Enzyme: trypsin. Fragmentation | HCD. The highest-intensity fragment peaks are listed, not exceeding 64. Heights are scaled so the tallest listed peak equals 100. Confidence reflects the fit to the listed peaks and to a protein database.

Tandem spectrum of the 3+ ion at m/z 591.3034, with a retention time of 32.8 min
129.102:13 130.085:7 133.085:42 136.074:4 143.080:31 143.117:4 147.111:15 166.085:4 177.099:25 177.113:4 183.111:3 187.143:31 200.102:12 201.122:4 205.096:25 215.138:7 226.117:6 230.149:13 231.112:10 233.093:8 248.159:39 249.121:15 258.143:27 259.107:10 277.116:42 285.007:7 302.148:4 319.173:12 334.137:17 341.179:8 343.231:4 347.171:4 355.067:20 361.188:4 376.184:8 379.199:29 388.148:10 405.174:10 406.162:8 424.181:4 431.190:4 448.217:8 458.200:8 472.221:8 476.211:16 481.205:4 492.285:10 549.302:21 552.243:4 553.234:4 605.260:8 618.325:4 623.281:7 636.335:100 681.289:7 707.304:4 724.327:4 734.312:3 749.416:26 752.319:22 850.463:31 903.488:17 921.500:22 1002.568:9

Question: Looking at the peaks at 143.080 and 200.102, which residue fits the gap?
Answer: Taking the difference yields 57.022, in agreement with glycine (G), residue mass 57.021.

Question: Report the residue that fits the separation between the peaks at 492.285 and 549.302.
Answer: Between the peaks lies a gap of 57.017, matching glycine (G), for which the residue mass is 57.021.

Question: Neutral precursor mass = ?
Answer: 1770.888 Da [(m/z − 1.00728) × 3].

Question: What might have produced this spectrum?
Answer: AAGFEFEVATISGLMTK
Conf.: secure, 99%

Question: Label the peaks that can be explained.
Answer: y1 +K at 147.111, y2 +T at 248.159, y3 +M at 379.199, y4 +L at 492.285, y5 +G at 549.302, y6 +S at 636.335, y7 +I at 749.416, y8 +T at 850.463, y9 +A at 921.500, b2 +AA at 143.080, b3 +G at 200.102, b4 +F at 347.171, b5 +E at 476.211, b6 +F at 623.281, b7 +E at 752.319, y1-18 at 129.102, y1-17 at 130.085, y2-18 at 230.149, y3-18 at 361.188, y6-18 at 618.325, y9-18 at 903.488, y10-18 at 1002.568, b5-18 at 458.200, b6-18 at 605.260, b7-18 at 734.312, a4 at 319.173, a5 at 448.217, a7 at 724.327, int. GF-28 at 177.099, int. IS-18 at 183.111, int. TI-28 at 187.143, int. IS at 201.122, int. GF at 205.096, int. TI at 215.138, int. MT at 233.093, int. FE-28 at 249.121, int. ISG at 258.143, int. FE-18 at 259.107, int. FE at 277.116, int. GFE at 334.137, int. FEV at 376.184, int. EFE-18 at 388.148, int. AGFE at 405.174, int. EFE at 406.162, int. FEF at 424.181, int. GFEF at 481.205

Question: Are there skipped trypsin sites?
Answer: It has none.